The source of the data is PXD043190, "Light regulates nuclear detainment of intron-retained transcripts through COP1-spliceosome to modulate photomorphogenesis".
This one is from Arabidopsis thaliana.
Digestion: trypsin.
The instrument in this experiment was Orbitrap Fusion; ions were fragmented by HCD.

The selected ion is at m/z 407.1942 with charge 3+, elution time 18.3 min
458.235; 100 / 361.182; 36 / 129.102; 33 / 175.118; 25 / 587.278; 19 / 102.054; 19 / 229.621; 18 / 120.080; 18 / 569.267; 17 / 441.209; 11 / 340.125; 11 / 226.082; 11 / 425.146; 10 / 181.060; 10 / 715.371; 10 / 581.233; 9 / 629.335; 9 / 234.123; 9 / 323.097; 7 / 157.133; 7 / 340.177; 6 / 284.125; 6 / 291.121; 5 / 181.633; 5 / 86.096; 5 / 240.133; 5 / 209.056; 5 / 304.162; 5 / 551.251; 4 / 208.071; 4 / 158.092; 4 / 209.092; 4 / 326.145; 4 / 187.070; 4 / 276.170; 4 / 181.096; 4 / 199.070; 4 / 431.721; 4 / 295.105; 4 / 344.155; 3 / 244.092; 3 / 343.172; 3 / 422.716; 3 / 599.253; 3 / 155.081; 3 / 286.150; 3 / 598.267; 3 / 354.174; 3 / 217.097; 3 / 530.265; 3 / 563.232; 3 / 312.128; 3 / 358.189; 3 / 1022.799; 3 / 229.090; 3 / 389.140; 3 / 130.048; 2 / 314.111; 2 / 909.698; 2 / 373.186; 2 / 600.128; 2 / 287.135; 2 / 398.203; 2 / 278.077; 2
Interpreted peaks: 175.118 [y1], 304.162 [y2], 361.182 [y3], 181.096 [y3 2+], 458.235 [y4], 229.621 [y4 2+], 587.278 [y5], 715.371 [y6], 358.189 [y6 2+], 431.721 [y7 2+], 244.092 [b2], 158.092 [y1-NH3], 286.150 [y2-H2O], 287.135 [y2-NH3], 343.172 [y3-H2O], 344.155 [y3-NH3], 441.209 [y4-NH3], 569.267 [y5-H2O], 422.716 [y7-H2O 2+], 226.082 [b2-H2O], 340.125 [b3-H2O], 102.054 [a1], 155.081 [int PG], 187.070 [int GE], 229.090 [int NN], 276.170 [int FK], 284.125 [int EPG], 120.080 [Imm-F]
First choice: ENNFKEPGER
How sure: 0.99
Modifications: none | Chemical formula: C51H78N16O19 | Calculated mass: 1218.5629 Da | Precursor mass error: -1.8 ppm | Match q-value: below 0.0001 | Precursor neutral mass: 1218.561 Da | Residues the ladder does not order: E1-N2